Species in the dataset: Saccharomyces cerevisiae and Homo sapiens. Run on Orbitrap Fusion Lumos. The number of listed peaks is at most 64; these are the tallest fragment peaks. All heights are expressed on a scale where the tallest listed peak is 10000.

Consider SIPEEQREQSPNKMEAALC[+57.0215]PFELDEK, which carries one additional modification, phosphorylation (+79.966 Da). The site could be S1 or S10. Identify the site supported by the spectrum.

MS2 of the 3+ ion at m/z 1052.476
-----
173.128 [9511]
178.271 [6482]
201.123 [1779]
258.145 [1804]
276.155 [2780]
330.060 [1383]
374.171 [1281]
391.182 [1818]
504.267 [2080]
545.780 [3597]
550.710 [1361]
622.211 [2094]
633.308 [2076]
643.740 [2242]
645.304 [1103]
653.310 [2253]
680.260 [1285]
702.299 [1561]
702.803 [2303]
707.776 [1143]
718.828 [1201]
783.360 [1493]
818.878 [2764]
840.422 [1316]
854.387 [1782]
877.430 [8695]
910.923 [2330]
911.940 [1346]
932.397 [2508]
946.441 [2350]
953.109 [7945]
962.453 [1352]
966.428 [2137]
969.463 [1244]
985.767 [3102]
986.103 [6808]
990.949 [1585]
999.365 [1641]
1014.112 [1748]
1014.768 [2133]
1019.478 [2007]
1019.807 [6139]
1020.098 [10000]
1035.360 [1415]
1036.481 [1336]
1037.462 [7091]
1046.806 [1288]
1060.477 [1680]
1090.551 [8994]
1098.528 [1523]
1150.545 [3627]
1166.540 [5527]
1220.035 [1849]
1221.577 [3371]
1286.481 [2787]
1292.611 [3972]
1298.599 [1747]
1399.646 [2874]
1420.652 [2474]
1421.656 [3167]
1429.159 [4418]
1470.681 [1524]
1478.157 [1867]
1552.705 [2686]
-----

The modification is on S10: SIPEEQREQS[+79.9663]PNKMEAALC[+57.0215]PFELDEK. b2 at 201.123, b7 at 840.422 and y24 2+ at 1478.157 can be explained by S10 but not by S1.

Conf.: 0.99
Annotated peaks: 276.155 is y2; 391.182 is y3; 504.267 is y4; 633.308 is y5; 877.430 is y7; 1037.462 is y8; 1150.545 is y9; 1221.577 is y10; 1292.611 is y11; 1421.656 is y12; 1552.705 is y13; 946.441 is y16 2+; 1478.157 is y24 2+; 985.767 is y24 3+; 201.123 is b2; 840.422 is b7; 969.463 is b8; 932.397 is b15 2+; 258.145 is y2-H2O; 1429.159 is y24-H3PO4 2+; 1166.540 is b10-H3PO4; 173.128 is a2; 1019.807 is prec-H3PO4 3+; 1046.806 is prec-NH3 3+; 374.171 is internal-PFE; 986.103 is y24 3+ isotope